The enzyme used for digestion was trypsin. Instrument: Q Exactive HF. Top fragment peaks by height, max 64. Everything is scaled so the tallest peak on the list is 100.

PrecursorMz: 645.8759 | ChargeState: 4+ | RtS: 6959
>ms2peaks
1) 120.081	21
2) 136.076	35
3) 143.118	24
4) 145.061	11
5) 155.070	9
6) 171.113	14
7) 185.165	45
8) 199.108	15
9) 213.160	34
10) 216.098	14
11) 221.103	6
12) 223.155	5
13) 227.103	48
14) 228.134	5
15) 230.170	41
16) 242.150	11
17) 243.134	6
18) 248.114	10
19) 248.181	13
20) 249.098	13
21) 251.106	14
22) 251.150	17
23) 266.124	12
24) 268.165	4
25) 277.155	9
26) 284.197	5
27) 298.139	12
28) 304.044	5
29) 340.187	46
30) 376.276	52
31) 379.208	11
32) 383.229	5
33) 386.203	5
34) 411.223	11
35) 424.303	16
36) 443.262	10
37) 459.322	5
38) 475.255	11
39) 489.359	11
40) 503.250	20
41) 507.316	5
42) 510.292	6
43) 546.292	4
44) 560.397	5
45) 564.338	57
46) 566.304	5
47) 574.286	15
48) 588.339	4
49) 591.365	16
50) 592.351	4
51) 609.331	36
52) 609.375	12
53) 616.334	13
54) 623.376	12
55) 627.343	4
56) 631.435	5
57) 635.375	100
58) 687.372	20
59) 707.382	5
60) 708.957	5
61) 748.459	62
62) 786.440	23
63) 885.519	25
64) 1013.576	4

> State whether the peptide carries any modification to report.
Yes. Modification(s): a TMT 6/10/11-plex tag on K23.

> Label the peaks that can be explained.
y1 = 376.28, y2 = 507.32, y3 = 564.34, y4 = 635.38, y5 = 748.46, y6 = 885.52, y6^2 = 443.26, y7 = 1013.58, b2 = 213.16, b3 = 284.20, b5 = 510.29, b6 = 623.38, b7 = 786.44, a2 = 185.17, int VA-28 = 143.12, int SG = 145.06, int VA = 171.11, int PE-28 = 199.11, int SGA = 216.10, int HL-28 = 223.16, int PE = 227.10, int AVG = 228.13, int IQ = 242.15, int EL = 243.13, int HL = 251.15, int QH = 266.12, int VAP = 268.17, int LY = 277.16, int APE = 298.14, int PEL = 340.19, int IQH = 379.21, int APEL = 411.22, int PELY = 503.25, int PELYI = 616.33, int PELYIA = 687.37, imm(Y) = 136.08, intact tag = 230.17

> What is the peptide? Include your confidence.
1. IVAPELYIAVGISGAIQHLAGMK[TMT6plex]: confident

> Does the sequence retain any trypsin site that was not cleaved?
It has none.

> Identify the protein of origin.
Electron transfer flavoprotein subunit alpha, mitochondrial (Etfa, Q99LC5), residues 269 to 291.

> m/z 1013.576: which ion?
m/z 1013.576 = y7; the last 7 residues (QHLAGMK), charge 1+.